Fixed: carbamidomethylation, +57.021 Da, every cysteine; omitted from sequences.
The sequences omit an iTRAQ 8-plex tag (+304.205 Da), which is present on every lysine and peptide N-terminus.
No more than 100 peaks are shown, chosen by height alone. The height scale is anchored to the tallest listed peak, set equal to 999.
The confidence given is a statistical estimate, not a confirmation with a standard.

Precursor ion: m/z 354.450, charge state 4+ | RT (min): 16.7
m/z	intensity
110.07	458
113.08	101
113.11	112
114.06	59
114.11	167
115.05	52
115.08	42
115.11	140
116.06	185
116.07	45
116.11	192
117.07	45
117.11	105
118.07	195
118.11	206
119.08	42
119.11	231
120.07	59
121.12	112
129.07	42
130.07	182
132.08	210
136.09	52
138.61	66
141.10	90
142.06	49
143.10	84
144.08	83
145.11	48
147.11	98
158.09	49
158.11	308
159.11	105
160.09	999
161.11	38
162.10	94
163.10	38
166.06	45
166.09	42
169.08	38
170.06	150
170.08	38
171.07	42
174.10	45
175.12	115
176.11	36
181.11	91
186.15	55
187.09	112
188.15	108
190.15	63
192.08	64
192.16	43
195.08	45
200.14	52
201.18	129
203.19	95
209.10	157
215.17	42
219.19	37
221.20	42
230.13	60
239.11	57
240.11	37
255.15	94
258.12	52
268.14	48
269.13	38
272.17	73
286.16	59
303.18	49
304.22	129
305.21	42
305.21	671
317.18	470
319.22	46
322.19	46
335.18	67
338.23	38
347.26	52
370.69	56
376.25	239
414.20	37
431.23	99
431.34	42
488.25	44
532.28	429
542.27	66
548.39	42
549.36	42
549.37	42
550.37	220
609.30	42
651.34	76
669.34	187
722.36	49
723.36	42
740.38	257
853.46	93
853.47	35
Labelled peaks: {"175.12": "y1", "431.23": "y3", "532.28": "y4", "669.34": "y5", "335.18": "y5++", "740.38": "y6", "370.69": "y6++", "853.46": "y7", "376.25": "b1", "158.09": "y1-NH3", "651.34": "y5-H2O", "722.36": "y6-H2O", "110.07": "imm. H", "305.21": "tag ion", "113.11": "reporter", "114.11": "reporter", "115.11": "reporter", "116.11": "reporter", "117.11": "reporter", "118.11": "reporter", "119.11": "reporter", "121.12": "reporter"}
Rank 1: AWIAHTQQR
Certainty: confident
Mods: only the fixed ones; Intensity explained: 37%; Backbone bonds with an ion: 7 of 8; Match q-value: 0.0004; Protein match: Reticulocalbin-3 (Rcn3, Q8BH97); Species: Mus musculus; Observed mass: 1413.771 Da; Order taken from the database: none

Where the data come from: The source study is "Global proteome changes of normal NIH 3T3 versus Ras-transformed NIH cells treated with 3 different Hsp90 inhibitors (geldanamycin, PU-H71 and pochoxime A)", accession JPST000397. The sample originates from Mus musculus. Conditions of this sample: material: cultured fibroblast cells; time: 24 h treatment; medium: DMEM with 10% fetal bovine serum; mixed in run: normal NIH-3T3 and Ras-transformed NIH-3T3 cells treated with vehicle (DMSO), geldanamycin, PU-H71 or pochoxime A. Enzyme: trypsin. Data acquired on TripleTOF 5600.